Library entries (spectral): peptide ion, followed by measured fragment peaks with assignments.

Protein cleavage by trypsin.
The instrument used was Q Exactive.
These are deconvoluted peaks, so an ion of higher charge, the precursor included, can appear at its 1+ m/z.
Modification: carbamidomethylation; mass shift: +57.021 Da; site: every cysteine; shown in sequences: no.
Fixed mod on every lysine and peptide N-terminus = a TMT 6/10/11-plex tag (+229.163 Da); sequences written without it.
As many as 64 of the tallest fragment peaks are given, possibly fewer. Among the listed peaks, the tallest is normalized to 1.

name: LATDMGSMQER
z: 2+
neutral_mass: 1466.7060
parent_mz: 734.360
mzs: [120.0810,136.0756,158.0925,175.1189,175.1562,188.1596,226.1186,229.1668,230.1700,232.1404,241.0817,245.0769,248.1806,260.1064,269.1240,273.2123,287.1346,304.1609,315.2591,317.2022,343.2538,344.2128,376.2753,386.2961,397.1823,398.1672,414.2907,415.1934,464.2709,471.3164,472.2961,515.3391,530.3129,558.3812,590.2977,630.3656,656.3951,689.3652,707.3130,725.3534,761.4066,804.3941,818.4271,838.3536,877.4647,887.4481,905.4590,953.3796,1018.4888,1034.4432,1036.4972,1053.5233,1054.4283,1125.4655,1163.4906,1238.5437,1245.7026,1292.5624,1309.7163,1310.5829,1332.7557,1403.8320,1449.8490,1467.7115]
intensities: [0.02,0.06,0.10,0.37,0.07,0.14,0.02,0.02,1.00,0.03,0.02,0.02,0.14,0.03,0.03,0.02,0.03,0.04,0.20,0.02,0.26,0.05,0.11,0.03,0.04,0.03,0.13,0.02,0.02,0.02,0.03,0.05,0.04,0.02,0.05,0.33,0.02,0.03,0.03,0.03,0.04,0.02,0.12,0.42,0.06,0.07,0.15,0.04,0.02,0.03,0.02,0.02,0.06,0.14,0.04,0.05,0.07,0.06,0.02,0.42,0.02,0.20,0.02,0.42]
ion: [null,null,"y1-NH3","y1",null,null,null,null,"tag ion",null,null,null,null,"int MQ",null,null,"y2-NH3","y2","a1",null,"b1",null,null,"a2",null,null,"b2","y3-NH3",null,null,null,"b3",null,null,null,"b4",null,null,"y6","precursor-H2O²⁺","b5",null,"b6","y7","a7","b7-H2O","b7","y8","b8-H2O",null,"b8",null,"y9","y10",null,null,null,null,null,null,null,null,null,"precursor"]
Match confidence: very strong, 99%

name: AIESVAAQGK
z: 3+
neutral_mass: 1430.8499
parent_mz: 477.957
mzs: [120.0811,136.0759,143.0817,158.0926,159.0918,169.0609,173.1497,175.1191,176.1597,183.0765,186.1530,188.1598,200.1030,210.9534,217.1526,230.1703,248.1808,262.1511,272.6694,273.2124,301.2073,317.2023,327.1452,343.2543,344.1718,361.1982,367.2294,376.2758,386.2962,414.2916,415.2549,415.7605,432.2932,433.2974,442.3231,472.3024,506.2821,507.2852,515.3385,522.8265,536.8241,543.3306,543.3472,561.3560,601.3487,602.3722,603.3253,612.3558,620.3674,630.3663,632.3936,639.8603,673.3874,683.4289,693.3846,701.4399,703.4304,711.4242,729.4348,799.3946,800.4717,954.5087,1229.7234,1274.7048]
intensities: [0.04,0.07,0.05,0.08,0.14,0.04,0.04,0.29,0.03,0.03,0.04,0.04,0.04,0.07,0.04,0.57,0.06,0.20,0.03,0.07,0.26,0.04,0.04,0.03,0.04,0.25,0.04,0.32,0.06,0.22,0.05,0.34,0.03,0.95,0.04,0.06,0.05,0.05,0.06,0.10,0.14,0.70,0.13,0.29,0.04,0.12,0.10,0.60,0.03,1.00,0.14,0.05,0.03,0.04,0.08,0.13,0.06,0.16,0.37,0.08,0.19,0.12,0.03,0.13]
ion: [null,null,"int AA",null,null,null,null,null,null,null,null,null,"int AQ",null,"y2²⁺","tag ion",null,null,"y3-NH3²⁺","a1","b1",null,null,null,null,null,null,"y1","a2","b2",null,null,null,"y2",null,null,null,null,"a3",null,null,"b3","y3-H2O","y3",null,"a4",null,"b4-H2O",null,"b4","y4",null,null,null,null,"a5","y5","b5-H2O","b5",null,"b6",null,null,null]
Match confidence: very strong, 99%

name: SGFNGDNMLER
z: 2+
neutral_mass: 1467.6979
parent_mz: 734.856
mzs: [120.0810,133.0430,158.0924,175.1189,175.1562,188.1595,209.9947,230.1700,243.1338,246.0906,248.1805,269.1242,271.1764,287.1346,289.2069,301.2434,304.1610,317.2019,329.2383,374.2233,376.2754,400.2188,417.2438,430.2863,435.2711,458.2809,493.2967,521.2921,529.3182,548.2849,635.3348,657.3770,662.3287,682.3334,692.3563,786.4181,787.4219,790.3553,807.3829,834.3767,855.4408,874.4545,893.4300,904.3972,921.4256,931.3928,948.4183,1005.4897,1011.4741,1024.4716,1033.4791,1052.4663,1140.5159,1152.5050,1165.5472,1239.5317,1289.5963,1293.5583,1310.5750,1311.6184,1312.5841,1313.5677,1467.7509,1468.6985]
intensities: [0.24,0.05,0.18,0.92,0.10,0.21,0.04,1.00,0.04,0.06,0.06,0.09,0.05,0.08,0.15,0.18,0.07,0.21,0.16,0.17,0.04,0.06,0.07,0.05,0.04,0.18,0.13,0.20,0.12,0.08,0.15,0.18,0.71,0.13,0.09,0.06,0.06,0.04,0.52,0.06,0.06,0.04,0.05,0.04,0.60,0.05,0.07,0.06,0.13,0.11,0.09,0.18,0.13,0.10,0.04,0.09,0.14,0.22,0.36,0.12,0.25,0.05,0.12,0.45]
ion: ["F immonium",null,"y1-NH3","y1",null,null,null,"tag ion","int LE","int NM",null,null,null,"y2-NH3","a1",null,"y2","b1",null,"b2",null,"y3-NH3","y3",null,null,null,"a3","b3",null,"y4","b4",null,"y5",null,"b5",null,null,"b6-NH3","b6","y7",null,null,"a7","b7-NH3","b7","y8-NH3","y8",null,null,"a8",null,"b8",null,"y10","b9",null,null,null,null,null,null,null,null,"precursor"]
Match confidence: very strong, 99%